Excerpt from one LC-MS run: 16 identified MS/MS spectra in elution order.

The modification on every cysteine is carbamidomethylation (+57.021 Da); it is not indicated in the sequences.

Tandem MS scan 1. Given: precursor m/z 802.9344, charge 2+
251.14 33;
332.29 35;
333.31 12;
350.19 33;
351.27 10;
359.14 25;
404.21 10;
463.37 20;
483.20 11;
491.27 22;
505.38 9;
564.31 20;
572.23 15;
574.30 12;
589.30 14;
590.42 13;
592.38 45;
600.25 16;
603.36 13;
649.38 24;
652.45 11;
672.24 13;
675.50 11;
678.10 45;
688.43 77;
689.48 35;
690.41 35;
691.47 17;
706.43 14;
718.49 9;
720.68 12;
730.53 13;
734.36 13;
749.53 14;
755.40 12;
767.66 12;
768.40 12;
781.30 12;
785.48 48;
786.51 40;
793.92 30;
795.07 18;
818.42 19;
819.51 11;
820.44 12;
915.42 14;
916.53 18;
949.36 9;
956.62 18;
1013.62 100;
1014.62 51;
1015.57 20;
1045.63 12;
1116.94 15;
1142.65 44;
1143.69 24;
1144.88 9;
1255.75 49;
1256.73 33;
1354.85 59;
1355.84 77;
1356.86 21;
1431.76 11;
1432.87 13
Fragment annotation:
359.14  y(3) +ALR
603.36  y(5) +ML
690.41  y(6) +S
819.51  y(7) +E
956.62  y(8) +H
1013.62  y(9) +G
1142.65  y(10) +E
1255.75  y(11) +L
1354.85  y(12) +V
678.10  y(12)(2+)
734.36  y(13)(2+) +I
251.14  b(2) +HI
350.19  b(3) +V
463.37  b(4) +L
592.38  b(5) +E
649.38  b(6) +G
915.42  b(8) +HE
332.29  b(3)-H2O
574.30  b(5)-H2O
768.40  b(7)-H2O
564.31  a(5)
793.92  parent-H2O(2+)
351.27  b(3) isotope
691.47  y(6) isotope
1014.62  y(9) isotope
1143.69  y(10) isotope
1256.73  y(11) isotope
Top hit: HIVLEGHESMLALR
Confidence: 0.99
Elemental formula: C70H117N21O20S | Calculated monoisotopic mass: 1603.8504 Da | Species: Cutibacterium granulosum

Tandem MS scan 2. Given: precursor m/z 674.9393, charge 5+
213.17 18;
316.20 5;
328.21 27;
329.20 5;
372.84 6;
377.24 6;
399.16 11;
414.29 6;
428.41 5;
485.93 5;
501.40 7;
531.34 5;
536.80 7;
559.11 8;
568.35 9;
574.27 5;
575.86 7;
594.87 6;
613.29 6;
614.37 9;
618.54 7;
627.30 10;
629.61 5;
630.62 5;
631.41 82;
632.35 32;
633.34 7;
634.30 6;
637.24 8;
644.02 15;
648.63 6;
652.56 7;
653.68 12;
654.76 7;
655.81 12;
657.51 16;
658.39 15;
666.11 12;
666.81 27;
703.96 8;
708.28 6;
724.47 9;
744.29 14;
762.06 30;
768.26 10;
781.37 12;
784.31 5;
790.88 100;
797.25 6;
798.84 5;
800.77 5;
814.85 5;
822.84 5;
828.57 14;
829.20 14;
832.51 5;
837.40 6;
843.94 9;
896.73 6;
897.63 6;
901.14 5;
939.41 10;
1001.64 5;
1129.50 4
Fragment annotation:
631.41  y(5)
316.20  y(5)(2+)
372.84  y(6)(2+) +I
828.57  y(22)(3+)
213.17  b(2) +VI
328.21  b(3) +D
399.16  b(4) +A
614.37  y(5)-NH3
632.35  y(5) isotope
Top hit: VIDACNSQPYSHIHRPGIAVGGHCIPVYPR
Confidence: 0.90
Elemental formula: C148H228N46O41S2 | Calculated monoisotopic mass: 3369.6612 Da | Species: Cutibacterium granulosum

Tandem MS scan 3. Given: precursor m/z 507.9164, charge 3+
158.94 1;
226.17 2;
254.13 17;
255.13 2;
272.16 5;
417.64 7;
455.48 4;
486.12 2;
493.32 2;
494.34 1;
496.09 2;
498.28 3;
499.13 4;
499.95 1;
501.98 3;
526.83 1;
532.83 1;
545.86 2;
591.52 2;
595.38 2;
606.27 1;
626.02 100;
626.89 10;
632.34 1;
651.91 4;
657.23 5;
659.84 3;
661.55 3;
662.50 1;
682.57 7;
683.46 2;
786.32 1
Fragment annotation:
661.55  y(5)
626.02  y(10)(2+)
417.64  y(10)(3+)
682.57  y(11)(2+) +I
455.48  y(11)(3+)
272.16  b(3) +ASI
498.28  b(5) +PE
496.09  b(9)(2+)
254.13  b(3)-H2O
501.98  parent-H2O(3+)
662.50  y(5) isotope
Top hit: ASIPESYLEHYGR
Confidence: 0.90
Elemental formula: C68H100N18O22 | Calculated monoisotopic mass: 1520.7260 Da | Species: Cutibacterium granulosum

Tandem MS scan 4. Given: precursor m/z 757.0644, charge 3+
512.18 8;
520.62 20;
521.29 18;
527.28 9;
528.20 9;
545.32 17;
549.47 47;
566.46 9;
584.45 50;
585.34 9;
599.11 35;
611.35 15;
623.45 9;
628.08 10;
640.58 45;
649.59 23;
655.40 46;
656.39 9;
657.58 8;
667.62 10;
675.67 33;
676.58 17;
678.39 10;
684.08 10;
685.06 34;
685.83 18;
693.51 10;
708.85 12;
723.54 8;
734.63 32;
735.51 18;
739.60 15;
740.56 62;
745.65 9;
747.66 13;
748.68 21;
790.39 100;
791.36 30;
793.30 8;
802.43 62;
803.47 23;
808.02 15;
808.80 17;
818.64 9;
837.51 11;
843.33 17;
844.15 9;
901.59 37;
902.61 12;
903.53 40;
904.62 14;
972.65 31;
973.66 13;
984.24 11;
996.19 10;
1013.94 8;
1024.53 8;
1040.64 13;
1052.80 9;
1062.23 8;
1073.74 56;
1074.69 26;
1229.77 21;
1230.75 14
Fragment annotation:
527.28  y(5)
584.45  y(6) +G
655.40  y(7) +A
802.43  y(8) +F
901.59  y(9) +V
972.65  y(10) +A
1073.74  y(11) +T
1229.77  y(13) +GV
684.08  y(14)(2+) +H
740.56  y(15)(2+) +I
790.39  b(6)
903.53  b(7) +I
1040.64  b(8) +H
549.47  b(9)(2+) +G
599.11  b(10)(2+) +V
649.59  b(11)(2+) +T
685.06  b(12)(2+) +A
734.63  b(13)(2+) +V
808.02  b(14)(2+) +F
984.24  b(18)(2+)
1062.23  b(20)(2+) +GV
640.58  b(11)-H2O(2+)
585.34  y(6) isotope
656.39  y(7) isotope
791.36  b(6) isotope
803.47  y(8) isotope
902.61  y(9) isotope
904.62  b(7) isotope
973.66  y(10) isotope
1074.69  y(11) isotope
1230.75  y(13) isotope
Top hit: LREEFDIHGVTAVFAGSHGVK
Confidence: 0.99
Elemental formula: C102H157N29O30 | Calculated monoisotopic mass: 2268.1651 Da | Species: Cutibacterium granulosum

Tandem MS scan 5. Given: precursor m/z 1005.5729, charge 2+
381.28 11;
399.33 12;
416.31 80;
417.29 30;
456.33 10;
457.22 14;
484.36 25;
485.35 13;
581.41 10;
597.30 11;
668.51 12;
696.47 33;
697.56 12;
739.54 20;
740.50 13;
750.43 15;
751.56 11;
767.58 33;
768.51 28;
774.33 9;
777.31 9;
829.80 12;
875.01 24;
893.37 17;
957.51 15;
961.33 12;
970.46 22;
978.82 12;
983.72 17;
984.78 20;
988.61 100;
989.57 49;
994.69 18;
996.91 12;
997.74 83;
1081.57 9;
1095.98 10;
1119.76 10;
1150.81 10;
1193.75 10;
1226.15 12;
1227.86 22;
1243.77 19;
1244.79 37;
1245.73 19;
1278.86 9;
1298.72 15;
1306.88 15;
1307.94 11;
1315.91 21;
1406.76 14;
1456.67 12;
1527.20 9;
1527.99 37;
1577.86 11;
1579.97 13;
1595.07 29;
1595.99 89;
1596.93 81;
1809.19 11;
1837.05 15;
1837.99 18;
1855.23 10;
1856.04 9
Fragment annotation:
416.31  y(3) +QLR
988.61  y(9)
1243.77  y(12) +PGT
484.36  b(4)
597.30  b(5) +L
696.47  b(6) +V
767.58  b(7) +A
1595.07  b(16)
399.33  y(3)-NH3
1837.05  y(18)-NH3
750.43  b(7)-NH3
1577.86  b(16)-NH3
456.33  a(4)
668.51  a(6)
739.54  a(7)
994.69  a(10)
996.91  parent-H2O(2+)
417.29  y(3) isotope
697.56  b(6) isotope
989.57  y(9) isotope
1837.99  y(18)-NH3 isotope
Top hit: RVVELVAPGTAVISSDQLR
Confidence: 0.90
Elemental formula: C87H152N26O28 | Calculated monoisotopic mass: 2009.1269 Da | Species: Cutibacterium granulosum

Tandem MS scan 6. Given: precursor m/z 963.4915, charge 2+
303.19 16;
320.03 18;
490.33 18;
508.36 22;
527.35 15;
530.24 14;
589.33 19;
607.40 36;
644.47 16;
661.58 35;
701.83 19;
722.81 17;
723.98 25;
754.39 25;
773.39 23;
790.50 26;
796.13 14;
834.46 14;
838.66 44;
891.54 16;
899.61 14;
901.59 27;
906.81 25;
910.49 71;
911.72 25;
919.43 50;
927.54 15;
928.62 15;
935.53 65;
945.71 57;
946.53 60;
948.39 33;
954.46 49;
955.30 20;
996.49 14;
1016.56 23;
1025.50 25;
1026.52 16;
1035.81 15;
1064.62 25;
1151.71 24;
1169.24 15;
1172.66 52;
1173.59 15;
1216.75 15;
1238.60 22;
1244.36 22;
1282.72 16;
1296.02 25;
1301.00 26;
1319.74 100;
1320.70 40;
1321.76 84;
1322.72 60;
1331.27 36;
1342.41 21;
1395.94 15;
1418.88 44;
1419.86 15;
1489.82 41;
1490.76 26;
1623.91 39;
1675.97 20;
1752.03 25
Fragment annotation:
303.19  y(3) +GAR
644.47  y(6) +LLD
773.39  y(7) +E
910.49  y(8) +H
1025.50  y(9) +D
1172.66  y(10) +F
1319.74  y(11) +F
1418.88  y(12) +V
1489.82  y(13) +A
1675.97  y(15) +SV
838.66  y(15)(2+)
508.36  b(5)
607.40  b(6) +V
754.39  b(7) +F
901.59  b(8) +F
1016.56  b(9) +D
1282.72  b(11) +HE
1395.94  b(12) +L
1623.91  b(14) +LD
1752.03  b(16) +GA
490.33  b(5)-H2O
589.33  b(6)-H2O
954.46  parent-H2O(2+)
1026.52  y(9) isotope
1173.59  y(10) isotope
1320.70  y(11) isotope
1419.86  y(12) isotope
1490.76  y(13) isotope
Top hit: LHSVAVFFDHELLDGAR
Confidence: 0.90
Elemental formula: C88H132N24O25 | Calculated monoisotopic mass: 1924.9795 Da | Species: Cutibacterium granulosum

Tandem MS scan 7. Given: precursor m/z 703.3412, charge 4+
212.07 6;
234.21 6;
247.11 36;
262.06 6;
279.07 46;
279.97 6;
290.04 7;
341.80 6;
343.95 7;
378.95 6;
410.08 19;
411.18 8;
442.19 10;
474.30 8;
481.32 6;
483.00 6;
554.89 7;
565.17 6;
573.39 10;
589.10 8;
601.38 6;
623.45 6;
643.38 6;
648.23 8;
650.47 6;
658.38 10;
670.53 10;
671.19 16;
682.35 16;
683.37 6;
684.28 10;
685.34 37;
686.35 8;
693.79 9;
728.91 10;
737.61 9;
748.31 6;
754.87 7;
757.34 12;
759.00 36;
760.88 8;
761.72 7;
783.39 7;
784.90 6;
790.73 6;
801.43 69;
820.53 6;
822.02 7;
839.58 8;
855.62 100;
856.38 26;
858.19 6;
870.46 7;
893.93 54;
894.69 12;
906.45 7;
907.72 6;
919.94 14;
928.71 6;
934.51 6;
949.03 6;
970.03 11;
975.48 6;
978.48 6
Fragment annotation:
247.11  y(2) +DI
410.08  y(3) +Y
573.39  y(4) +Y
801.43  y(6) +DL
928.71  y(14)(2+)
737.61  b(12)(2+)
893.93  b(21)(3+)
783.39  y(6)-H2O
855.62  b(20)(3+) or y(13)-H2O(2+)
Top hit: REDLAELQQRPHPYEFDLYYDI
Confidence: 0.90
Elemental formula: C128H184N32O40 | Calculated monoisotopic mass: 2809.3348 Da | Species: Cutibacterium granulosum

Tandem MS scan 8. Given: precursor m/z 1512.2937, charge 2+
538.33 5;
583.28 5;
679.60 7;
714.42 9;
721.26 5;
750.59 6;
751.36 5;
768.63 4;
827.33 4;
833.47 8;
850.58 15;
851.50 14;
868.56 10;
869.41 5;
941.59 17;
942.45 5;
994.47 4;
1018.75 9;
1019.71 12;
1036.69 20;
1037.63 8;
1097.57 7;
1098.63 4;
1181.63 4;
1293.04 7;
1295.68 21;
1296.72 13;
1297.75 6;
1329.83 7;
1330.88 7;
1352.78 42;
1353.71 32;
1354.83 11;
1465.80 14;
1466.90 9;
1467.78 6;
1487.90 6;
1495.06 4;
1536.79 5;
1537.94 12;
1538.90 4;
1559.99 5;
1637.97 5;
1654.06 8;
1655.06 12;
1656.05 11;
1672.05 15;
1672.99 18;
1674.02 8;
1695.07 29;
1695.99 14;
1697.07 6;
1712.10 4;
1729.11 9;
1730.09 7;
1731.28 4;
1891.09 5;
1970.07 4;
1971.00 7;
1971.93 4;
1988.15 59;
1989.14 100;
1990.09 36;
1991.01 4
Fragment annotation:
583.28  y(4)
714.42  y(5) +M
941.59  y(7) +NI
1097.57  y(9) +GV
1295.68  y(11) +PT
1352.78  y(12) +G
1465.80  y(13) +L
1536.79  y(14) +A
1637.97  y(15) +T
1695.07  y(16) +G
1891.09  y(18) +PV
1988.15  y(19) +P
868.56  b(9)
1036.69  b(11) +PA
1329.83  b(14) +PPV
1487.90  b(16) +GT
1672.05  b(18) +AL
1729.11  b(19) +G
1181.63  y(10)-NH3
1970.07  y(19)-H2O
1971.00  y(19)-NH3
679.60  b(7)-NH3
750.59  b(8)-NH3
850.58  b(9)-H2O
1018.75  b(11)-H2O
1019.71  b(11)-NH3
1654.06  b(18)-H2O
1655.06  b(18)-NH3
1712.10  b(19)-NH3
869.41  b(9) isotope
942.45  y(7) isotope
1037.63  b(11) isotope
1098.63  y(9) isotope
1296.72  y(11) isotope
1330.88  b(14) isotope
1353.71  y(12) isotope
1466.90  y(13) isotope
1656.05  b(18)-NH3 isotope
1672.99  b(18) isotope
1695.99  y(16) isotope
1730.09  b(19) isotope
1971.93  y(19)-NH3 isotope
Top hit: IVLNAGQATPAPPVGTALGPTGVNIMEFCK
Confidence: 0.99
Elemental formula: C134H219N35O40S2 | Calculated monoisotopic mass: 3022.5620 Da | Species: Cutibacterium granulosum

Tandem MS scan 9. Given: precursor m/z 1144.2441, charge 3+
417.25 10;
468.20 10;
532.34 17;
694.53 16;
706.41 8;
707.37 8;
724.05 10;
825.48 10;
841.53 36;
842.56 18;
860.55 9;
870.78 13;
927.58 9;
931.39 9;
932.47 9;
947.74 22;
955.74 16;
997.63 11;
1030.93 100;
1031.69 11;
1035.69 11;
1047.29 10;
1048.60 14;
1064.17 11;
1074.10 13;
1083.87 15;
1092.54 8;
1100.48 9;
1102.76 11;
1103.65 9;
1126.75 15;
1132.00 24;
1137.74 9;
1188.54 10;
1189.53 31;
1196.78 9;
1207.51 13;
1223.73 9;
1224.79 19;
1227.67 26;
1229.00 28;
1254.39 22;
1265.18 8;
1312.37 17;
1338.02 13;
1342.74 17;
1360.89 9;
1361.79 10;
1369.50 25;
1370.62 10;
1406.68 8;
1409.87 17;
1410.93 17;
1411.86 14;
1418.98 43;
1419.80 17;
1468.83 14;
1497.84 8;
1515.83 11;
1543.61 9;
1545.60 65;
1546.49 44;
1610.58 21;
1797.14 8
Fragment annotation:
417.25  y(3) +EIR
532.34  y(4) +D
841.53  y(7) +PIV
1227.67  y(11)
1342.74  y(12) +D
947.74  y(17)(2+)
1132.00  y(21)(2+)
1188.54  y(23)(2+) +GG
1254.39  y(24)(2+) +M
1369.50  y(26)(2+) +DD
1418.98  y(27)(2+) +V
1545.60  y(30)(2+) +PGV
1030.93  y(30)(3+)
694.53  b(7)
1102.76  b(22)(2+)
1409.87  y(27)-H2O(2+)
1406.68  b(15)-H2O
842.56  y(7) isotope
Top hit: IVEPGVVDDMGGPASIHIGMLDGSQNPIVDEIR
Confidence: 0.90
Elemental formula: C147H240N40O50S2 | Calculated monoisotopic mass: 3429.6908 Da | Species: Cutibacterium granulosum

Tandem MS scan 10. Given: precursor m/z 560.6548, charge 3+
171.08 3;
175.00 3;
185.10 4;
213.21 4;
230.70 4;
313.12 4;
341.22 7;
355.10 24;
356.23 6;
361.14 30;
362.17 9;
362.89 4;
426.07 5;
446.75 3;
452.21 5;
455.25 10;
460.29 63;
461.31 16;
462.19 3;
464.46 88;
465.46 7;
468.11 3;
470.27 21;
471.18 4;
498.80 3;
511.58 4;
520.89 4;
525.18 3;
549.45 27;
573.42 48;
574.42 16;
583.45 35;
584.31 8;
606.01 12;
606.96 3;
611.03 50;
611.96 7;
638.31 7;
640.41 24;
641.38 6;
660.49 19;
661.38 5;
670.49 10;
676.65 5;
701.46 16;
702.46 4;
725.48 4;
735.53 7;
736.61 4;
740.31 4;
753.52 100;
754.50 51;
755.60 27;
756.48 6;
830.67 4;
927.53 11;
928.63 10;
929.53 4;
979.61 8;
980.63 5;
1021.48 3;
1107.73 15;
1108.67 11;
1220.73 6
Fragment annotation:
361.14  y(2) +WR
460.29  y(3) +V
230.70  y(3)(2+)
573.42  y(4) +I
701.46  y(5) +Q
927.53  y(7) +PE
464.46  y(7)(2+)
520.89  y(8)(2+) +L
549.45  y(9)(2+) +G
606.01  y(10)(2+) +L
670.49  y(11)(2+) +E
171.08  b(2) +AV
341.22  b(4) +GL
470.27  b(5) +E
583.45  b(6) +L
640.41  b(7) +G
979.61  b(10) +LPE
1107.73  b(11) +Q
1220.73  b(12) +I
611.03  b(12)(2+)
660.49  b(13)(2+) +V
455.25  y(7)-H2O(2+)
452.21  b(5)-H2O
735.53  b(8)-H2O
753.52  b(8) or b(14)(2+)
362.17  y(2) isotope
461.31  y(3) isotope
471.18  b(5) isotope
574.42  y(4) isotope
584.31  b(6) isotope
641.38  b(7) isotope
702.46  y(5) isotope
736.61  b(8)-H2O isotope
980.63  b(10) isotope
1108.67  b(11) isotope
Top hit: AVGLELGLPEQIVWR
Confidence: 0.99
Elemental formula: C78H126N20O21 | Calculated monoisotopic mass: 1678.9406 Da | Species: Cutibacterium granulosum

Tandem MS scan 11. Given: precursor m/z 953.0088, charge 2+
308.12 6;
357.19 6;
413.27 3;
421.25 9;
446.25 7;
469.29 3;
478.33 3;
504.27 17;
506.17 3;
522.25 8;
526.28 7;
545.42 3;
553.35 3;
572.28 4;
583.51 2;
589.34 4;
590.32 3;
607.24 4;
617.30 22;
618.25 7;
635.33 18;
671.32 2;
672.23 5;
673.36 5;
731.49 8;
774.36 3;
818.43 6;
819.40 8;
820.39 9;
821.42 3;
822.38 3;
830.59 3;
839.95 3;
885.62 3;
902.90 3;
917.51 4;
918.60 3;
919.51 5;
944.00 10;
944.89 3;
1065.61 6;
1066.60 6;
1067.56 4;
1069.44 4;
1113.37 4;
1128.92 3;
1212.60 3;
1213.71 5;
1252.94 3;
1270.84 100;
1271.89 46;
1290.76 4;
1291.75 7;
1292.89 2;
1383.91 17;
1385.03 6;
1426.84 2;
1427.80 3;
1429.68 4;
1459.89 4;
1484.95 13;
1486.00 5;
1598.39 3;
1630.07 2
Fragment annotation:
446.25  y(4)
545.42  y(5) +V
731.49  y(7) +SV
830.59  y(8) +V
1270.84  y(12)
1383.91  y(13) +L
1484.95  y(14) +T
308.12  b(2) +M[Oxidation]C
421.25  b(3) +L
522.25  b(4) +T
635.33  b(5) +L
1459.89  b(13)
1630.07  b(15) +GI
504.27  b(4)-H2O
617.30  b(5)-H2O
944.00  parent-H2O(2+)
618.25  b(5)-H2O isotope
1271.89  y(12) isotope
1385.03  y(13) isotope
1486.00  y(14) isotope
Top hit: M[Oxidation]CLTLPETLVSVVGIEK
Confidence: 0.99
Elemental formula: C83H145N19O27S2 | Calculated monoisotopic mass: 1903.9999 Da

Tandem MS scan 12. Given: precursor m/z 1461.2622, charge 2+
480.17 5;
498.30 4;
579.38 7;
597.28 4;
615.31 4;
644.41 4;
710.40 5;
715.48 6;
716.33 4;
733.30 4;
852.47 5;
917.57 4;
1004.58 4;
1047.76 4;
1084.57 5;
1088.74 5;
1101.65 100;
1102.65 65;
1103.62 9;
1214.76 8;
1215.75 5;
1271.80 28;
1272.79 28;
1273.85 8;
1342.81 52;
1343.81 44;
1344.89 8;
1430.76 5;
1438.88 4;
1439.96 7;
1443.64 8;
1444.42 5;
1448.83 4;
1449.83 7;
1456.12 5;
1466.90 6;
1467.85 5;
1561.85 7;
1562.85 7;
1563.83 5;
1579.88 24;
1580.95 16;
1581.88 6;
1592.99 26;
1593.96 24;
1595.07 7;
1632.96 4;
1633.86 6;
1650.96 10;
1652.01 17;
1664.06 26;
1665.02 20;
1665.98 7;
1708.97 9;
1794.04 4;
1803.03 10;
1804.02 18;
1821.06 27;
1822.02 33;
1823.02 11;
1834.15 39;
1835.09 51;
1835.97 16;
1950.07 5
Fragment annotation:
644.41  y(5)
715.48  y(6) +A
917.57  y(8) +AM
1004.58  y(9) +S
1101.65  y(10) +P
1214.76  y(11) +L
1271.80  y(12) +G
1342.81  y(13) +A
1592.99  y(15) +HI
1664.06  y(16) +A
1834.15  y(18) +GI
615.31  b(6)
1466.90  b(15)
1579.88  b(16) +I
1650.96  b(17) +A
1821.06  b(19) +GL
1084.57  y(10)-NH3
498.30  b(5)-H2O
597.28  b(6)-H2O
710.40  b(7)-H2O
1448.83  b(15)-H2O
1449.83  b(15)-NH3
1561.85  b(16)-H2O
1632.96  b(17)-H2O
1803.03  b(19)-H2O
1804.02  b(19)-NH3
1102.65  y(10) isotope
1215.75  y(11) isotope
1343.81  y(13) isotope
1467.85  b(15) isotope
1562.85  b(16)-H2O isotope
1580.95  b(16) isotope
1593.96  y(15) isotope
1665.02  y(16) isotope
1822.02  b(19) isotope
1835.09  y(18) isotope
Top hit: EEVGTVITSGDGIAHIAGLPSAMANELLR
Confidence: 0.90
Elemental formula: C125H209N35O43S | Calculated monoisotopic mass: 2920.4964 Da | Species: Cutibacterium granulosum

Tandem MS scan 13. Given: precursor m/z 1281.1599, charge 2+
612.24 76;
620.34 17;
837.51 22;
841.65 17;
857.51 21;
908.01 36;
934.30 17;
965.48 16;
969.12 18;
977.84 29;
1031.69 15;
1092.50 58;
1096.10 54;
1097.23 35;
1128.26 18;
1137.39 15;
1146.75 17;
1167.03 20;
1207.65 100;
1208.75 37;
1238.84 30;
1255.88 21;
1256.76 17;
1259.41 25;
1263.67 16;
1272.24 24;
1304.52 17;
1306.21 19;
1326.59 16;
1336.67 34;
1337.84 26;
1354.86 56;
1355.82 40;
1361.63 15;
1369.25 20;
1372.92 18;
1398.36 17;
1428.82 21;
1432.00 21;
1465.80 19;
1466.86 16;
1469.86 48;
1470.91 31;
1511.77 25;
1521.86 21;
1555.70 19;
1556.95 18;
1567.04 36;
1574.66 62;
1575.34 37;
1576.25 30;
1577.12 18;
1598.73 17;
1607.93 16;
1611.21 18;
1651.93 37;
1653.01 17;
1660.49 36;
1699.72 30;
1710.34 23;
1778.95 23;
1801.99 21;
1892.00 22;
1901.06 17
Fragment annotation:
1354.86  y(11)
1469.86  y(12) +D
1699.72  y(14) +DD
1092.50  b(10)
1207.65  b(11) +D
1336.67  b(12) +E
841.65  y(14)-H2O(2+)
1465.80  b(13)-H2O
1901.06  b(17)-NH3
1272.24  parent-H2O(2+)
1208.75  b(11) isotope
1355.82  y(11) isotope
1466.86  b(13)-H2O isotope
1470.91  y(12) isotope
Top hit: GTISLSFRDDDEFAHLLELLNR
Confidence: 0.90
Elemental formula: C113H177N31O37 | Calculated monoisotopic mass: 2560.2922 Da

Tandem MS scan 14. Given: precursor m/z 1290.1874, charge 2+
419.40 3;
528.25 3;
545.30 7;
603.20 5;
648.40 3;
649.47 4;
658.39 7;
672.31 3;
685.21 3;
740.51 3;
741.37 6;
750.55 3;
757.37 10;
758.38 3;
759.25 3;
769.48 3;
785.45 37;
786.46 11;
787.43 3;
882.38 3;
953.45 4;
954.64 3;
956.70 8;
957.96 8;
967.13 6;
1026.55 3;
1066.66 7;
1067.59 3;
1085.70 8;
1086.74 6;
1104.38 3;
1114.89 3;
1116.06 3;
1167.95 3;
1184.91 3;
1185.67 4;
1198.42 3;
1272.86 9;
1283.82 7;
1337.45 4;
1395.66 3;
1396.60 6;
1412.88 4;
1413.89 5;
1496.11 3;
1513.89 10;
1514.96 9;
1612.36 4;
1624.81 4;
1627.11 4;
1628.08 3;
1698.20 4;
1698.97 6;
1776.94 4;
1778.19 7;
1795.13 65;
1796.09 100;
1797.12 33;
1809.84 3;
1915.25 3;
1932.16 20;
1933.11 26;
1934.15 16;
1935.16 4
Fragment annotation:
545.30  y(5)
658.39  y(6) +L
956.70  y(9) +NAL
1085.70  y(10) +E
1283.82  y(12) +VV
1412.88  y(13) +E
1513.89  y(14) +T
1627.11  y(15) +L
1795.13  y(17) +PA
1932.16  y(18) +H
648.40  b(5)
785.45  b(6) +H
882.38  b(7) +P
953.45  b(8) +A
1066.66  b(9) +L
1395.66  b(12) +TEV
757.37  a(6) or y(14)(2+)
786.46  b(6) isotope
954.64  b(8) isotope
1086.74  y(10) isotope
1514.96  y(14) isotope
1628.08  y(15) isotope
1933.11  y(18) isotope
Top hit: GQYWIHPALTEVVENALLGLAER
Confidence: 0.99
Elemental formula: C118H183N31O34 | Calculated monoisotopic mass: 2578.3544 Da

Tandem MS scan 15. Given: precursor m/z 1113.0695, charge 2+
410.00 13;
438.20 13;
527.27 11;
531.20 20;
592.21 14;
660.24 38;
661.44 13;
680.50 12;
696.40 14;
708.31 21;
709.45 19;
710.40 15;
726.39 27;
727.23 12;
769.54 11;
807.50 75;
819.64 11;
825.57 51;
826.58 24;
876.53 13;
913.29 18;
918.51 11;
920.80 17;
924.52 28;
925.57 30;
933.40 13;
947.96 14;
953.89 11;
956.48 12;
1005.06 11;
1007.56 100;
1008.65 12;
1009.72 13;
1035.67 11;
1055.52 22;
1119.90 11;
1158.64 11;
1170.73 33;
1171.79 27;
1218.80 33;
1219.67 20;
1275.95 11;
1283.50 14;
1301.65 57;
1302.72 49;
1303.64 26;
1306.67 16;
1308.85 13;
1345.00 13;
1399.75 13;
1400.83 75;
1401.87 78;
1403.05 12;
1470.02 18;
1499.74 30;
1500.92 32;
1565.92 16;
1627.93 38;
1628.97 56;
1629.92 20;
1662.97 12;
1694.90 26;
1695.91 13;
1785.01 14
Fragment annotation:
531.20  y(4)
660.24  y(5) +E
807.50  y(6) +F
1007.56  y(8) +SL
1170.73  y(9) +Y
1301.65  y(10) +M
1400.83  y(11) +V
1499.74  y(12) +V
1627.93  y(14) +GA
726.39  b(9)
825.57  b(10) +V
924.52  b(11) +V
1055.52  b(12) +M
1218.80  b(13) +Y
1565.92  b(16) +SLF
1694.90  b(17) +E
708.31  b(9)-H2O
661.44  y(5) isotope
727.23  b(9) isotope
826.58  b(10) isotope
1008.65  y(8) isotope
1171.79  y(9) isotope
1219.67  b(13) isotope
1302.72  y(10) isotope
1401.87  y(11) isotope
1500.92  y(12) isotope
1695.91  b(17) isotope
Top hit: ALADAGVGAVVMYSLFEEQVR
Confidence: 0.99
Elemental formula: C99H157N25O31S | Calculated monoisotopic mass: 2224.1198 Da | Species: Cutibacterium granulosum

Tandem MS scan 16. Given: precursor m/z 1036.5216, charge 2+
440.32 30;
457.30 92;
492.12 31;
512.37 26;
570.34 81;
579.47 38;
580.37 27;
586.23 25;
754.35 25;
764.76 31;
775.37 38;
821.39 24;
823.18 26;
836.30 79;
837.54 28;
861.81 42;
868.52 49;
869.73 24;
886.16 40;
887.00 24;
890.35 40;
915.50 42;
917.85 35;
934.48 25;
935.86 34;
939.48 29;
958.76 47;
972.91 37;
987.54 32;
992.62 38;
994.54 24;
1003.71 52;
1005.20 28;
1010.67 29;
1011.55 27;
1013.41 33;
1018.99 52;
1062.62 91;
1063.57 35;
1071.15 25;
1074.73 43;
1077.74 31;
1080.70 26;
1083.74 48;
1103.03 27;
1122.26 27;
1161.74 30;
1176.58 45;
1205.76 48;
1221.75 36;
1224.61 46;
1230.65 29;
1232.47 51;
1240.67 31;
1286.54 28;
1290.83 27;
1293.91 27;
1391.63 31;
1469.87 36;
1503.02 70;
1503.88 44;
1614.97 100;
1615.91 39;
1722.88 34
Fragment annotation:
821.39  y(7)
934.48  y(8) +I
1005.20  y(9) +A
1062.62  y(10) +G
868.52  b(8)
939.48  b(9) +A
1010.67  b(10) +A
1286.54  y(13)-NH3
1063.57  y(10) isotope
Top hit: AWLLDGLVAAGAIDDTDEAR
Confidence: 0.90
Elemental formula: C90H142N24O32 | Calculated monoisotopic mass: 2071.0222 Da | Species: Cutibacterium granulosum

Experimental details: Organism: Cutibacterium granulosum DSM 20700. The digesting enzyme was trypsin. Spectra from Orbitrap Fusion Lumos, fragmentation method CID. Fragments were measured at unit resolution, so match them within 0.5 m/z.